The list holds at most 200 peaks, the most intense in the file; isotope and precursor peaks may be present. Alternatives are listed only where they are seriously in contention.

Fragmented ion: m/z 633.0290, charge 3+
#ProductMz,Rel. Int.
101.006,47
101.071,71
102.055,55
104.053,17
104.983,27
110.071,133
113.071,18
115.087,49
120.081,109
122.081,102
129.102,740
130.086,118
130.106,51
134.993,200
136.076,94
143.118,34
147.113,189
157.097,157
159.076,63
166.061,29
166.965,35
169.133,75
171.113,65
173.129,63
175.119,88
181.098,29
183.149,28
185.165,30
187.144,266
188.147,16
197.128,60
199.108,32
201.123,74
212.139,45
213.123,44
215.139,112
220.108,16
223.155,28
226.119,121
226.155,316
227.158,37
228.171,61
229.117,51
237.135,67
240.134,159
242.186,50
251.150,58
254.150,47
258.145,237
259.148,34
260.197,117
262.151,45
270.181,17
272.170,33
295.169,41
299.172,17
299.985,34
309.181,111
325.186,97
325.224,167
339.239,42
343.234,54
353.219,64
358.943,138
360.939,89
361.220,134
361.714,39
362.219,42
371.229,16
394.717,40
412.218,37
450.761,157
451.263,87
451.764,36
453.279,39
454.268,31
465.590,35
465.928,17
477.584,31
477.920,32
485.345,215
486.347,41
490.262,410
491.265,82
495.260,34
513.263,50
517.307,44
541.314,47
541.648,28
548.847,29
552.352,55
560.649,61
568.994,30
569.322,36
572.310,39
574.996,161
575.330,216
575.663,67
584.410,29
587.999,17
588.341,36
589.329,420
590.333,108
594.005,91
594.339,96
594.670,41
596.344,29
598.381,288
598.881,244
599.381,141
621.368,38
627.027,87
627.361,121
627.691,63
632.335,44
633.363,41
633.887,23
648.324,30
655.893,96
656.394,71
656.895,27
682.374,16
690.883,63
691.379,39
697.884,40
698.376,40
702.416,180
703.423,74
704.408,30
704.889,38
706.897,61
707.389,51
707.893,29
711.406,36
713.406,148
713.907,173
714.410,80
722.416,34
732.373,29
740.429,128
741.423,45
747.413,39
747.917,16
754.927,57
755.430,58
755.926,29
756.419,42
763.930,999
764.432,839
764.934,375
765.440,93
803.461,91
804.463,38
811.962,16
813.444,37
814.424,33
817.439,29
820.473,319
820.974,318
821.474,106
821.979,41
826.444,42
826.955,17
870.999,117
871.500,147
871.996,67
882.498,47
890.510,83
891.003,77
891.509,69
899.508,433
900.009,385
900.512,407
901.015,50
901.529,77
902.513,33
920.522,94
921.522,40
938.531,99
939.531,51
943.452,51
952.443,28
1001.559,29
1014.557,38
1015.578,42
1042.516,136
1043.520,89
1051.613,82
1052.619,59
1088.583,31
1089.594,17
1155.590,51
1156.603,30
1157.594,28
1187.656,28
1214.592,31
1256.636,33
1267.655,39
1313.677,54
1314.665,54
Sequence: VGTITDDVRVQEVPKLK 99%
Mods: none
Molecular formula: C83H145N23O27
Calculated monoisotopic mass: 1896.0680 Da
Matched intensity: 50%
Bond coverage: 12 of 16
Protein match: Large ribosomal subunit protein eL18 (RPL18, Q07020)
Species: Homo sapiens
Observed mass: 1896.065 Da
Residues the ladder does not order: R9-E12, P14-K15
Labelled peaks: 763.930 -> y13(2+), 764.432 -> y13(2+) 13C, 129.102 -> a2, 899.508 -> y16(2+), 900.512 -> y16(2+) 13C2, 900.009 -> y16(2+) 13C, 764.934 -> y13(2+) 13C2, 820.473 -> y14(2+), 820.974 -> y14(2+) 13C, 598.381 -> y10(2+), 598.881 -> y10(2+) 13C, 258.145 -> b3, 485.345 -> y4, 147.113 -> y1, 713.907 -> y12(2+) 13C, 325.224 -> int VPK, 240.134 -> b3-18, 157.097 -> b2, 713.406 -> y12(2+), 871.500 -> y15(2+) 13C, 599.381 -> y10(2+) 13C2, 627.361 -> p-17(3+), 130.086 -> y1-17, 260.197 -> y2, 870.999 -> y15(2+), 821.474 -> y14(2+) 13C2, 655.893 -> y11(2+), 765.440 -> y13(2+) 13C3, 627.027 -> p-18(3+), 890.510 -> y16-18(2+), 714.410 -> y12(2+) 13C2, 656.394 -> y11(2+) 13C, 101.071 -> imm Q, 871.996 -> y15(2+) 13C2, 353.219 -> b4-18, 627.691 -> p-17(3+) 13C, 755.430 -> y13-18(2+) 13C, 754.927 -> y13-18(2+), 102.055 -> imm E, 1313.677 -> b12, 343.234 -> a4, 130.106 -> a2 13C, 242.186 -> y2-18, 901.015 -> y16(2+) 13C3, 339.239 -> int PKL, 821.979 -> y14(2+) 13C3, 486.347 -> y4 13C, 704.889 -> y12-17(2+), 259.148 -> b3 13C, 454.268 -> b5-18, 704.408 -> y12-18(2+), 548.847 -> y9(2+), 584.410 -> y5, 755.926 -> y13-18(2+) 13C2, 656.895 -> y11(2+) 13C2, 371.229 -> b4, 811.962 -> y14-17(2+)

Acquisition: This sample is of Homo sapiens origin. Conditions of this sample: run type: fraction series; material: ureter tissue; clinical group: healthy; extract: whole tissue protein extract, OFFGel isoelectric focusing prefractionation, tryptic digest; method: Q Exactive, 120 min reversed-phase gradient, DDA; fraction: OFFGel fraction 6. MS2 fragmentation method: HCD.